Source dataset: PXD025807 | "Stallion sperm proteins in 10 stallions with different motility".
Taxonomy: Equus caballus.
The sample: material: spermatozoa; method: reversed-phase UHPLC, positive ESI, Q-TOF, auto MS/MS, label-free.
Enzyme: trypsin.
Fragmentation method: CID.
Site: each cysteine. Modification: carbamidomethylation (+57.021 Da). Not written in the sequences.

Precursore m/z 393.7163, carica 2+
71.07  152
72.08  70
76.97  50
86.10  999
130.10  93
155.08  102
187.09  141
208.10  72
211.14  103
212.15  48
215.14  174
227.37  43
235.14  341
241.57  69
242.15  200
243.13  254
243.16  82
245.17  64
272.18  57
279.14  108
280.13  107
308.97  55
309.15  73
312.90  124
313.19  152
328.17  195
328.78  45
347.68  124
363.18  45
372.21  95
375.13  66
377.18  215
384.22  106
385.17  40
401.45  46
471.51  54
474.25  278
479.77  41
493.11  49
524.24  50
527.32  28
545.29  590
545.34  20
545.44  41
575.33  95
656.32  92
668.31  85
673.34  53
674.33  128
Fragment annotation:
m/z 86.10: imm. L/I
m/z 242.15: b(2)
m/z 272.18: y(2)
m/z 313.19: b(3)
m/z 384.22: b(4)
m/z 474.25: y(4)
m/z 545.29: y(5)
m/z 656.32: y(6)-17
m/z 673.34: y(6)
Best match: IQAAMPR
Assignment confidence: 98%
Mods: none | Molecular formula: C33H59N11O9S | Calculated mass: 785.4218 Da | Matched intensity: 40% | Cleavages seen: 5 of 6 | Residues the ladder does not order: P6-R7